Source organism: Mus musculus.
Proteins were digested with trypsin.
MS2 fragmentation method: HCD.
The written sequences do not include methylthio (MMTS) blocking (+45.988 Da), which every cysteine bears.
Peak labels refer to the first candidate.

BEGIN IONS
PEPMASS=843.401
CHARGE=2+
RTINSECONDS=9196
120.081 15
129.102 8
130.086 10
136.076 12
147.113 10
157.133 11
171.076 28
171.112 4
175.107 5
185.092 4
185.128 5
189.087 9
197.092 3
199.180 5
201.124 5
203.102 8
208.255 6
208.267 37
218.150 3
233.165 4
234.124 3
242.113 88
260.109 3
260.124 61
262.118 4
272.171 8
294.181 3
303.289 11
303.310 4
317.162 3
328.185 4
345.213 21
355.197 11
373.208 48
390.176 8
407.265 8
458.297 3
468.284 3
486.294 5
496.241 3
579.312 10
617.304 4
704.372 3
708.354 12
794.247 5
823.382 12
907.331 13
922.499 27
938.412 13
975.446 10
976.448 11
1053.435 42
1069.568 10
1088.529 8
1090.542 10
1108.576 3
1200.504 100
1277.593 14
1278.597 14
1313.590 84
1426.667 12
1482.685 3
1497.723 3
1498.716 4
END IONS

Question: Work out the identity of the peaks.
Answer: 1200.504 = y10, 242.113 = b3-H2O, 1313.590 = y11, 260.124 = b3, 373.208 = b4, 1053.435 = y9, 171.076 = b2-H2O, 345.213 = a4, 120.081 = imm. F, 938.412 = y8, 708.354 = y6, 823.382 = y7, 1426.667 = y12, 157.133 = AI-CO internal, 355.197 = b4-H2O, 147.113 = y1, 130.086 = y1-NH3, 579.312 = y5, 189.087 = b2, 407.265 = y3, 129.102 = y1-H2O, 185.128 = AI internal, 486.294 = b5, 468.284 = b5-H2O, 294.181 = y2, 458.297 = a5

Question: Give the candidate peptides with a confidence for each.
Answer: STAIIFDDDEGDLFK 0.99

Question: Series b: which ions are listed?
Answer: b2, b3, b4 and b5.